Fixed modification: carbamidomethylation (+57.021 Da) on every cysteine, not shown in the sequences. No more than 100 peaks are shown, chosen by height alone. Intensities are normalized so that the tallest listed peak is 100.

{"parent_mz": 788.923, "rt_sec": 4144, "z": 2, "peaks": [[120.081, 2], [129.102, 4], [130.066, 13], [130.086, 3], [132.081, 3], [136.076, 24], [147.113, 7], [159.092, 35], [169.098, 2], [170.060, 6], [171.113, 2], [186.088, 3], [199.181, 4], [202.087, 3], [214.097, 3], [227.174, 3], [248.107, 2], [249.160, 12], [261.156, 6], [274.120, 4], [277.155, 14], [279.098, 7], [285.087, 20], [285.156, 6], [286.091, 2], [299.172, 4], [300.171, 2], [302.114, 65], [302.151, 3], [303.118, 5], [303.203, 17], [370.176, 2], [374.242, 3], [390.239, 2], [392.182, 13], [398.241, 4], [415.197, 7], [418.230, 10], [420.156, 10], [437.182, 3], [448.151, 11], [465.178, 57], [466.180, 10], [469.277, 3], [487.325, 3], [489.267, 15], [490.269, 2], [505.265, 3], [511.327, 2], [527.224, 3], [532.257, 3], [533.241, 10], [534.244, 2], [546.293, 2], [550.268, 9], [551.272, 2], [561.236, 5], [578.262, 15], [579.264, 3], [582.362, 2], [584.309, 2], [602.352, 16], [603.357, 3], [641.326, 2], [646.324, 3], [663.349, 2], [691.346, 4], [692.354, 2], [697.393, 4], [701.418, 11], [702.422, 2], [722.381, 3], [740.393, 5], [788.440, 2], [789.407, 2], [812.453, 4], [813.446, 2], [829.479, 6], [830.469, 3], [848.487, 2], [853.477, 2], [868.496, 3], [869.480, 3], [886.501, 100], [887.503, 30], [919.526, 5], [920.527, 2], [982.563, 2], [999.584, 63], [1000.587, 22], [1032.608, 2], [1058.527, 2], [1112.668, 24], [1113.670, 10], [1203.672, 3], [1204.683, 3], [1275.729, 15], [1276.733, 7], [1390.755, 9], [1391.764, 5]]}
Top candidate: WDYLIGQVLADGVK
Confidence: 99%
Molecular formula: C74H113N17O21; Calculated monoisotopic mass: 1575.8297 Da; Backbone bonds with an ion: 12 of 13; Protein's organism: Photorhabdus laumondii; Precursor neutral mass: 1575.831 Da; Order taken from the database: G12-V13
Annotated peaks: 147.113 is y1; 303.203 is y3; 418.230 is y4; 489.267 is y5; 602.352 is y6; 701.418 is y7; 829.479 is y8; 886.501 is y9; 999.584 is y10; 1112.668 is y11; 1275.729 is y12; 1390.755 is y13; 302.114 is b2; 465.178 is b3; 578.262 is b4; 691.346 is b5; 129.102 is y1-H2O; 130.086 is y1-NH3; 812.453 is y8-NH3; 868.496 is y9-H2O; 869.480 is y9-NH3; 982.563 is y10-NH3; 274.120 is a2; 437.182 is a3; 550.268 is a4; 663.349 is a5; 171.113 is int. IG; 186.088 is int. GQ; 199.181 is int. LI-CO; 227.174 is int. LI; 249.160 is int. YL-CO; 277.155 is int. YL; 279.098 is int. DY; 285.156 is int. GQV; 299.172 is int. IGQ; 390.239 is int. YLI; 392.182 is int. DYL; 398.241 is int. IGQV; 505.265 is int. DYLI; 136.076 is immonium Y; 159.092 is immonium W; 303.118 is b2 M+1; 466.180 is b3 M+1; 490.269 is y5 M+1; 551.272 is a4 M+1; 579.264 is b4 M+1; 603.357 is y6 M+1; 692.354 is b5 M+1; 702.422 is y7 M+1; 813.446 is y8-NH3 M+1; 830.469 is y8 M+1; 887.503 is y9 M+1; 1000.587 is y10 M+1; 1113.670 is y11 M+1; 1276.733 is y12 M+1; 1391.764 is y13 M+1

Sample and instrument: The biological source of the sample is Photorhabdus laumondii. The enzyme used for digestion was trypsin. Analysis was carried out on Q Exactive.